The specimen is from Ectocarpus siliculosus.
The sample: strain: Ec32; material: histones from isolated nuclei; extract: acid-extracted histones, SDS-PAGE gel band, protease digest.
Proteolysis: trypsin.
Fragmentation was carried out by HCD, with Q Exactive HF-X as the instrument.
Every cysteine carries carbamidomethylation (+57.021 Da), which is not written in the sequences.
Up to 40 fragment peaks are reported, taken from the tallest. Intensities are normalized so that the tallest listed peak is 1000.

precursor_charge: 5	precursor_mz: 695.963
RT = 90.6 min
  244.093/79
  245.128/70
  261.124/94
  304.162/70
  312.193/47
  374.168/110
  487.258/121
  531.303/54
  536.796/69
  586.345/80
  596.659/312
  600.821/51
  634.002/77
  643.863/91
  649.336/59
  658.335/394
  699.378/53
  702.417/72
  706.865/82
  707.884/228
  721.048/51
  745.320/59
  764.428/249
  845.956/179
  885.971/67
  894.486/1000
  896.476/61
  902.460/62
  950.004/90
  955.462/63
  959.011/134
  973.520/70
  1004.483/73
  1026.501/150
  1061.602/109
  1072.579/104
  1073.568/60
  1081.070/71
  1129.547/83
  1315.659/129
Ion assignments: internal QD = 244.093, internal PF = 245.128, internal PY = 261.124, y2 = 304.162, b3 = 312.193, internal PFE = 374.168, b9++ = 487.258, b10++ = 536.796, y9++ = 586.345, y14+++ = 596.659, b11++ = 600.821, y10++ = 643.863, b12-H2O++ = 649.336, b12++ = 658.335, y11-NH3++ = 699.378, b13++ = 706.865, y11++ = 707.884, y17+++ = 721.048, y12++ = 764.428, y13++ = 845.956, y14-NH3++ = 885.971, y14++ = 894.486, y15-H2O++ = 950.004, y15++ = 959.011, b9 = 973.520, b10 = 1072.579, y17++ = 1081.070, b12 = 1315.659
Putative peptide: TPLPDHIQAVQDPFEPYLQDIIKEVREER (near certain)
Mods: none | Calculated monoisotopic mass: 3474.7783 Da | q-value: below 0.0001 | Organism: Ectocarpus siliculosus | Observed mass: 3474.779 Da | Residues whose order the peaks leave open: T1-L3, P4-A9, I21-E27, E28-R29